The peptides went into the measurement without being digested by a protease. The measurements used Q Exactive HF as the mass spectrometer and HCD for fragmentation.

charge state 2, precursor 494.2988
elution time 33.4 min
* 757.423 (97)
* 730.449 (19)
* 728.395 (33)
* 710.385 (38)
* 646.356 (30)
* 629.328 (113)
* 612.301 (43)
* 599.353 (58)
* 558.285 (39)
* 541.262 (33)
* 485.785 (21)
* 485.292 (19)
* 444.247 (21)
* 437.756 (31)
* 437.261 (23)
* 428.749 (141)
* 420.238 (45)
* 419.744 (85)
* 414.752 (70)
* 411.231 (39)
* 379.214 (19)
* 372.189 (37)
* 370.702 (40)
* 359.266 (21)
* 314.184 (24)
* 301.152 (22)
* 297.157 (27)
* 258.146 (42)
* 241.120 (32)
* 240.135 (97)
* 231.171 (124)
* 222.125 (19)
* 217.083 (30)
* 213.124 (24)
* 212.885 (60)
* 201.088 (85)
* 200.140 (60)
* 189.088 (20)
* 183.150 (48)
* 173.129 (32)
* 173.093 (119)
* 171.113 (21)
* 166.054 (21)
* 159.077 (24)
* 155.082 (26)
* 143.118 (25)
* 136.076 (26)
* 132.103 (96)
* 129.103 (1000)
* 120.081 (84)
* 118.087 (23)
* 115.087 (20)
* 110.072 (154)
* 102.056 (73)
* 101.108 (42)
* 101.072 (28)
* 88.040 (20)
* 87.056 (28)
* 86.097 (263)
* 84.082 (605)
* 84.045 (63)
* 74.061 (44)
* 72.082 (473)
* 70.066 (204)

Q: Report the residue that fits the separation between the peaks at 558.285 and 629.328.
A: The observed gap, 71.043, agrees with the residue mass of alanine (A), 71.037.

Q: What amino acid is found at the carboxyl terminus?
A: L/I, leucine or isoleucine.

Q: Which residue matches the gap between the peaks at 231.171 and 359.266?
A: With a residue mass of 128.095, lysine (K) matches the gap of 128.095.

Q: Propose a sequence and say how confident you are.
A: KESVNAKVL (confidence 99%)

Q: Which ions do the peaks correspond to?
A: y1 at 132.10; y2 at 231.17; y3 at 359.27; y7 at 730.45; b2 at 258.15; b4 at 444.25; b5 at 558.29; b6 at 629.33; b7 at 757.42; b7++ at 379.21; b8++ at 428.75; b2-H2O at 240.14; b2-NH3 at 241.12; b5-NH3 at 541.26; b6-NH3 at 612.30; b7-NH3++ at 370.70; b8-H2O++ at 419.74; b8-NH3++ at 420.24; a1 at 101.11; prec-H2O++ at 485.29; prec-NH3++ at 485.79; int. SVN at 301.15; int. NAK at 314.18; int. SVNA at 372.19; imm(V) at 72.08; imm(E-H2O) at 84.05; imm(K-NH3) at 84.08; imm(L/I) at 86.10; imm(N) at 87.06; imm(E) at 102.06

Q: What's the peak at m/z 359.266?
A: Identity of m/z 359.266: y3 - the last 3 residues (KVL), charge 1+.

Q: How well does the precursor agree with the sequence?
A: The calculated m/z equals 494.2953; accordingly, the error equals +7.1 ppm.

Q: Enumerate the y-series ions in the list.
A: y1, y2, y3 and y7.

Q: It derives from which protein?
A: Ubiquitin carboxyl-terminal hydrolase 14 (USP14, P54578), residues 336 to 344.